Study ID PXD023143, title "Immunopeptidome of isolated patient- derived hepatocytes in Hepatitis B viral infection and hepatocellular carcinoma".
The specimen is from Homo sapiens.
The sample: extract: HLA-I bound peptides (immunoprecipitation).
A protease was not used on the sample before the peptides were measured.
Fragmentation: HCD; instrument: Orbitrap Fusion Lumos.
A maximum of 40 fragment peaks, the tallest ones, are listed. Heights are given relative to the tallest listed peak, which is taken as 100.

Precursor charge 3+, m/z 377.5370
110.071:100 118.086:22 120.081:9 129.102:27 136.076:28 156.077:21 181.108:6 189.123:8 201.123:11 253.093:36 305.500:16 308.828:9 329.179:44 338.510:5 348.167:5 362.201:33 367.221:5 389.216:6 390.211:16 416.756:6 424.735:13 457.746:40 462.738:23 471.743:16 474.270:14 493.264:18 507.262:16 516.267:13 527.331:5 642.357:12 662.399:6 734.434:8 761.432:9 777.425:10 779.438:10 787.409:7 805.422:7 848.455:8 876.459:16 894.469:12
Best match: HDLERKYAV - very strong
Modified residues: none | Error: +1.0 ppm | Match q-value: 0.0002 | Species: Homo sapiens | Residues whose order the peaks leave open: H1-D2, L3-K6
Ion assignments:
110.071,Imm-H
253.093,b2
136.076,Imm-Y
462.738,b7-H2O^2+
118.086,y1
507.262,b8^2+
471.743,b7^2+
390.211,b6^2+
189.123,y2
527.331,internal LERK
348.167,b3-H2O